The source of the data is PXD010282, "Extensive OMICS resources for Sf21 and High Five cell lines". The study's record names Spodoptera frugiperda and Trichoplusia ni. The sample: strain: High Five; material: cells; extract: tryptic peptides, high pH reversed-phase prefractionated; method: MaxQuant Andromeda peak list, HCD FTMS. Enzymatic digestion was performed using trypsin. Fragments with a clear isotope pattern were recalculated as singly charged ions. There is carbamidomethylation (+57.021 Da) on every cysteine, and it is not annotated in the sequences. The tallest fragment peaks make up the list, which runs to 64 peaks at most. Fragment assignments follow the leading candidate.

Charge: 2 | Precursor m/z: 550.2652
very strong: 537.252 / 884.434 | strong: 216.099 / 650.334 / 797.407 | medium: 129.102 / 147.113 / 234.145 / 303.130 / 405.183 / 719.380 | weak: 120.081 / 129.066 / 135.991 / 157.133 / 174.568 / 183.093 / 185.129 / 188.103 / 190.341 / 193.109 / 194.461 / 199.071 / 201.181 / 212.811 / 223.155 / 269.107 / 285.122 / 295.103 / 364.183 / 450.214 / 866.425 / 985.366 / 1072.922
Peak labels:
* 147.113 = y1
* 234.145 = y2
* 450.214 = y4
* 537.252 = y5
* 650.334 = y6
* 797.407 = y7
* 884.434 = y8
* 216.099 = b2
* 303.130 = b3
* 129.102 = y1-H2O
* 866.425 = y8-H2O
* 199.071 = b2-NH3
* 285.122 = b3-H2O
* 188.103 = a2
* 120.081 = imm F
Candidates, best first: {"TNSFISSESK": 0.99}
PTMs: none
Chemical formula: C46H74N12O19
Precursor error: -3.2 ppm
Bonds covered: 7 of 9
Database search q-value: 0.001
Organism: Trichoplusia ni
Neutral mass: 1098.516 Da
Order not fixed by the main ion series: T1-N2, S7-E8